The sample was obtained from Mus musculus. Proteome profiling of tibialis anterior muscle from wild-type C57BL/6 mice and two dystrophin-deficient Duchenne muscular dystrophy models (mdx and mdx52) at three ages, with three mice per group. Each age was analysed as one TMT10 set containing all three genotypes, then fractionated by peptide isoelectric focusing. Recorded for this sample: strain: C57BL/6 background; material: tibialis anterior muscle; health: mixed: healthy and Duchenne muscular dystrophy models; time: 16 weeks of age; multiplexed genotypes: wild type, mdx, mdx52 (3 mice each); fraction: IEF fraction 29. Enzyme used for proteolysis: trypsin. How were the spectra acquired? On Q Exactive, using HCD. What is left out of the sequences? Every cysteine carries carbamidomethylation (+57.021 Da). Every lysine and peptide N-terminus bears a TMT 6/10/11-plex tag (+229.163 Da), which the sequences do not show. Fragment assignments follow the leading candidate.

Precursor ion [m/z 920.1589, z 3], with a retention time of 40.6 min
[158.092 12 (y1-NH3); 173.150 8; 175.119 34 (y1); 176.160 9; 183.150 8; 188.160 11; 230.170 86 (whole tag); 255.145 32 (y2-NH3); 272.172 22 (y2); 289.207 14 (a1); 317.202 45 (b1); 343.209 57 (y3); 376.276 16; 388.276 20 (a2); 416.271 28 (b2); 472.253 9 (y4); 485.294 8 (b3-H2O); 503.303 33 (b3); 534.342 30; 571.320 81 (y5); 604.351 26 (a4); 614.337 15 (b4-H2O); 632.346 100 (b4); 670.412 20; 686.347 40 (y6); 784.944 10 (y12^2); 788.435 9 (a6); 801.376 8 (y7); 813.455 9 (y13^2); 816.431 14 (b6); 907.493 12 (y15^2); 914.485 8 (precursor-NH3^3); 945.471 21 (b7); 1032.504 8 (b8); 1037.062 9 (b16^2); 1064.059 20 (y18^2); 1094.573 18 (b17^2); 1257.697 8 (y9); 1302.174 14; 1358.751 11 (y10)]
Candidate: SVSEPSESTGPITVKDDVEAPR
Assignment confidence: 99%
Alternative assignments: -
PTMs: only the fixed ones; Molecular formula: C112[13C]8H198N28[15N]2O43; Error: +4.0 ppm; Bond coverage: 18 of 21; From protein: Titin (Ttn, A2ASS6); Organism: Mus musculus; Measured neutral mass: 2757.455 Da; Residues whose order the peaks leave open: P5-S6, P11-I12, V14-K15